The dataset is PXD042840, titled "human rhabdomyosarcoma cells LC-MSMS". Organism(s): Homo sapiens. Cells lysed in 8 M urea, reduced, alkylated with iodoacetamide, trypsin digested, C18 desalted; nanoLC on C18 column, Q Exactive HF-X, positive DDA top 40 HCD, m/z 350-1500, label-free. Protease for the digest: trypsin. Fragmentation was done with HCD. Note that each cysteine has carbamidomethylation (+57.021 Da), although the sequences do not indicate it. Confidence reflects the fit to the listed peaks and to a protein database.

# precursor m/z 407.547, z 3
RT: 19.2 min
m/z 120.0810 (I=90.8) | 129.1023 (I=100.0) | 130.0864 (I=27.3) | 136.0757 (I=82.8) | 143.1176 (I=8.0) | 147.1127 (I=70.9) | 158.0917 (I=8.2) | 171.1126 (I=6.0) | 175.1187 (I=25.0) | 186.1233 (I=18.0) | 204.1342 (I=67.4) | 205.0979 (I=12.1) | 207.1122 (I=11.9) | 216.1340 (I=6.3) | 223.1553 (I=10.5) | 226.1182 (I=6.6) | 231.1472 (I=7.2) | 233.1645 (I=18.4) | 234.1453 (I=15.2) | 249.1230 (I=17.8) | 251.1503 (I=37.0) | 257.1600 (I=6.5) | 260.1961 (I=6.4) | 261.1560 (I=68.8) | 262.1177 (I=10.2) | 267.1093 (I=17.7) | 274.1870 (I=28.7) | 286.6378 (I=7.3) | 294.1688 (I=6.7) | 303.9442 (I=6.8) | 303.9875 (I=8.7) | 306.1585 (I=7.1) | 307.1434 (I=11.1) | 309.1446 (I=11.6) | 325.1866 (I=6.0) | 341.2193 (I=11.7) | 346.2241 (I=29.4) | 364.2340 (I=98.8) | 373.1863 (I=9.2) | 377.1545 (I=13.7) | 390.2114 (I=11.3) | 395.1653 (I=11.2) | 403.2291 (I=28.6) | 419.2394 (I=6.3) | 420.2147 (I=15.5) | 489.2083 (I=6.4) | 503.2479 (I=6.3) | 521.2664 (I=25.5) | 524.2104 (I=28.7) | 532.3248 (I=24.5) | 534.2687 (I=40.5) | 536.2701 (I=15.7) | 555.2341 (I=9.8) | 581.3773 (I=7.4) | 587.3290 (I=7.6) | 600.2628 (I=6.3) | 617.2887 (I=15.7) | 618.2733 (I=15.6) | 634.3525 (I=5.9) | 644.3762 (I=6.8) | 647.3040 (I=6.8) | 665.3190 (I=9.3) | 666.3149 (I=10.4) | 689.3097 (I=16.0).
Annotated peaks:
- 147.11: y1
- 234.15: y2
- 618.27: y6
- 689.31: y7
- 251.15: b2
- 364.23: b3
- 231.15: b4^2
- 532.32: b5
- 129.10: y1-H2O
- 130.09: y1-NH3
- 216.13: y2-H2O
- 503.25: y5-H2O
- 600.26: y6-H2O
- 346.22: b3-H2O
- 223.16: a2
Best hit: HLIPAAN(-17.03)TGESK
Conf.: favoured, 75%
Alternatives: none in contention
Observed mass: 1219.619 Da